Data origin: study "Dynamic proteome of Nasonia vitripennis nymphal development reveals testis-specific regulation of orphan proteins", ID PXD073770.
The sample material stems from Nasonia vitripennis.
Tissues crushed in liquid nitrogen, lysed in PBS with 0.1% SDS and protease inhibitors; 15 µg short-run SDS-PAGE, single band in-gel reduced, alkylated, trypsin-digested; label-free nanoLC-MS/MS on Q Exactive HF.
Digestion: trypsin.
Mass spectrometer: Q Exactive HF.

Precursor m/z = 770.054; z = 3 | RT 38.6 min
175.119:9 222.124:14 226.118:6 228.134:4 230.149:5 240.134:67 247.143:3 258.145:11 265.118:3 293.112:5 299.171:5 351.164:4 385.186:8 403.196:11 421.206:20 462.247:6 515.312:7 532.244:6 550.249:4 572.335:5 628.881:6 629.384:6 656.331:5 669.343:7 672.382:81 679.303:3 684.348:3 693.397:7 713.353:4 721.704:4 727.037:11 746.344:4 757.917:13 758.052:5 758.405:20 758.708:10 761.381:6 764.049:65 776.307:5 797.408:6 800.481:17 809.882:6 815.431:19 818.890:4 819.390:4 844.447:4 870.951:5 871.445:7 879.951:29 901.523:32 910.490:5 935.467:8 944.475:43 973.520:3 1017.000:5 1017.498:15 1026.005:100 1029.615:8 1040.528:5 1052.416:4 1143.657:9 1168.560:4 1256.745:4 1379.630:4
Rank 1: EKYEEDEELNKTKPIWTR [very high]
Modifications: none
Formula: C102H158N26O35
Calculated monoisotopic mass: 2307.1383 Da
Bonds covered: 16 of 17
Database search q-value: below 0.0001
Protein match: Heat shock protein 83 (A0A7M7GKI1)
Taxon: Nasonia vitripennis
Assignments: 175.12 (y1); 228.13 (int LN); 230.15 (a2); 240.13 (b2-H2O); 258.15 (b2); 265.12 (int YE-CO); 293.11 (int YE); 403.20 (b3-H2O); 421.21 (b3); 462.25 (y3); 515.31 (y8^2+); 532.24 (b4-H2O); 550.25 (b4); 572.34 (y9^2+); 628.88 (y10^2+); 629.38 (y10^2+ M+1); 672.38 (y5); 679.30 (b5); 693.40 (y11^2+); 727.04 (y17^3+); 757.92 (y12^2+); 764.05 (parent-H2O^3+); 776.31 (b6-H2O); 800.48 (y6); 809.88 (b13-H2O^2+); 815.43 (y13^2+); 818.89 (b13^2+); 819.39 (b13^2+ M+1); 870.95 (y14-H2O^2+); 871.45 (y14-NH3^2+); 879.95 (y14^2+); 901.52 (y7); 935.47 (y15-H2O^2+); 944.48 (y15^2+); 1017.00 (b16^2+); 1017.50 (y16-NH3^2+); 1026.01 (y16^2+); 1029.62 (y8); 1052.42 (b8); 1143.66 (y9); 1256.75 (y10)